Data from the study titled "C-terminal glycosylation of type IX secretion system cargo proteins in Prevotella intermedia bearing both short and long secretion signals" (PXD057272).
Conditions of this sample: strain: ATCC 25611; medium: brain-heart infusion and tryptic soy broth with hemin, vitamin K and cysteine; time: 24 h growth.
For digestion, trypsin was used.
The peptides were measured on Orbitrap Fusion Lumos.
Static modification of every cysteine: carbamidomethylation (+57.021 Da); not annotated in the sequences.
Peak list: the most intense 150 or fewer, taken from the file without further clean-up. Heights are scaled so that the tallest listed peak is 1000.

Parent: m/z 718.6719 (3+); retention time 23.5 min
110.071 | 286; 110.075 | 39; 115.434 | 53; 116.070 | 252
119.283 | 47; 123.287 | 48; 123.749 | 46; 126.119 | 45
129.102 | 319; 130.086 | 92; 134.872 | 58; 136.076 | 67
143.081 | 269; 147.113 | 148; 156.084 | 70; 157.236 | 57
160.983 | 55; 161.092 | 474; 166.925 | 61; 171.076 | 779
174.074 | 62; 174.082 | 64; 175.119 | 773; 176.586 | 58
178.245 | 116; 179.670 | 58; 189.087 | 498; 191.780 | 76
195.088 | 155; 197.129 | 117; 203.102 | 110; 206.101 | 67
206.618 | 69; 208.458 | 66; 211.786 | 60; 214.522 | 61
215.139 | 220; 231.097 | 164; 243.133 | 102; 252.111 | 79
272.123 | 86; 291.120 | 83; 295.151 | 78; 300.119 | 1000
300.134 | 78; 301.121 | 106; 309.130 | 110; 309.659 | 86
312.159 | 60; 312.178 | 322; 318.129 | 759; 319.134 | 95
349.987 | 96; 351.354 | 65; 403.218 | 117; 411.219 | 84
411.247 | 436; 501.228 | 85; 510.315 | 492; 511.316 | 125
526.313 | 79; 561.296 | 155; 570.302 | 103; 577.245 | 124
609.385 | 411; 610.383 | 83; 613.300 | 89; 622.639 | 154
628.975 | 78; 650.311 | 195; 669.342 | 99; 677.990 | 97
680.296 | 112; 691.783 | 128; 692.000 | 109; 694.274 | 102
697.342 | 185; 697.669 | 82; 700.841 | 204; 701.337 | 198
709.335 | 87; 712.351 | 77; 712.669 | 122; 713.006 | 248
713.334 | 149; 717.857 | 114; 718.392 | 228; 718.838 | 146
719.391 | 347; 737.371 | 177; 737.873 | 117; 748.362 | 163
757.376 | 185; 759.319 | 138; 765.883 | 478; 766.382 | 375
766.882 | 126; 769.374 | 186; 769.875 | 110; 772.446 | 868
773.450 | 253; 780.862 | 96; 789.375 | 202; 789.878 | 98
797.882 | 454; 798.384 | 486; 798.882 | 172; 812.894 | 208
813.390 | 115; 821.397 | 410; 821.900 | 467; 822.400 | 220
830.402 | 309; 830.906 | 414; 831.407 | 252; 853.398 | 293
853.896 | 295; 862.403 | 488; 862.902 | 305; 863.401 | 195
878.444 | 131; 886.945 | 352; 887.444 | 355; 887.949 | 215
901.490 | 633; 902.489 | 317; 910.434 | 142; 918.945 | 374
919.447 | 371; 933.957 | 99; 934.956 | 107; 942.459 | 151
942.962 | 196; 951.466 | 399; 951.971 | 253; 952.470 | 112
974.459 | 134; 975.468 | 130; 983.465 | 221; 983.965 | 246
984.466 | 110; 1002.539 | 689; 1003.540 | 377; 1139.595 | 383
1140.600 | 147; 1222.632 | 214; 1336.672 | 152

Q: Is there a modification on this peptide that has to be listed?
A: Yes, report oxidation on M9.

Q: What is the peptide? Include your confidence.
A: STEIEGHNM(ox)HTEYVVVHR, 99%

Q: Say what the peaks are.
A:
H immonium: 110.071
Y immonium: 136.076
a2: 161.092
b2-H2O: 171.076
y1: 175.119
b2: 189.087
internal-GH: 195.088
internal-TE-CO: 203.102
internal-EI-CO: 215.139
internal-TE: 231.097
internal-EI: 243.133
internal-HN: 252.111
y2-NH3: 295.151
b3-H2O: 300.119
b3-H2O iso1: 301.121
internal-GHN: 309.130
y2: 312.178
b3: 318.129
b3 iso1: 319.134
y3: 411.247
y4: 510.315
y4 iso1: 511.316
y9-H2O^2+: 561.296
y9^2+: 570.302
y5: 609.385
y5 iso1: 610.383
b12^2+: 691.783
parent-CH4SO^3+: 697.342
y11^2+: 700.841
y11^2+ iso1: 701.337
parent-H2O^3+: 712.669
parent-H2O^3+ iso1: 713.006
parent-H2O^3+ iso2: 713.334
y12-CH4SO^2+: 737.371
y12-CH4SO^2+ iso1: 737.873
y13-CH4SO^2+: 765.883
y13-CH4SO^2+ iso1: 766.382
y13-CH4SO^2+ iso2: 766.882
y12^2+: 769.374
y12^2+ iso1: 769.875
y6: 772.446
y6 iso1: 773.450
y13-NH3^2+: 789.375
y13-NH3^2+ iso1: 789.878
y13^2+: 797.882
y13^2+ iso1: 798.384
y13^2+ iso2: 798.882
y14-CH4SO^2+: 830.402
y14-CH4SO^2+ iso1: 830.906
y14-CH4SO^2+ iso2: 831.407
y14-H2O^2+: 853.398
y14-H2O^2+ iso1: 853.896
y14^2+: 862.403
y14^2+ iso1: 862.902
y14^2+ iso2: 863.401
y15-CH4SO^2+: 886.945
y15-CH4SO^2+ iso1: 887.444
y15-CH4SO^2+ iso2: 887.949
y7: 901.490
y7 iso1: 902.489
y15-NH3^2+: 910.434
y15^2+: 918.945
y15^2+ iso1: 919.447
y16-CH4SO^2+: 951.466
y16-CH4SO^2+ iso1: 951.971
y16-CH4SO^2+ iso2: 952.470
y16-H2O^2+: 974.459
y16^2+: 983.465
y16^2+ iso1: 983.965
y16^2+ iso2: 984.466
y8: 1002.539
y8 iso1: 1003.540
y9: 1139.595
y9 iso1: 1140.600
y10-CH4SO: 1222.632
y11-CH4SO: 1336.672

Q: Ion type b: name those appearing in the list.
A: b2, b3 and b12.

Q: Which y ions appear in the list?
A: y1, y2, y3, y4, y5, y6, y7, y8, y9, y11, y12, y13, y14, y15 and y16.

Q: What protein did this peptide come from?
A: S-adenosylmethionine tRNA ribosyltransferase (CUB97_09585, A0A2M8M374), residues 248 to 265 (other genes whose proteins hold it: 12).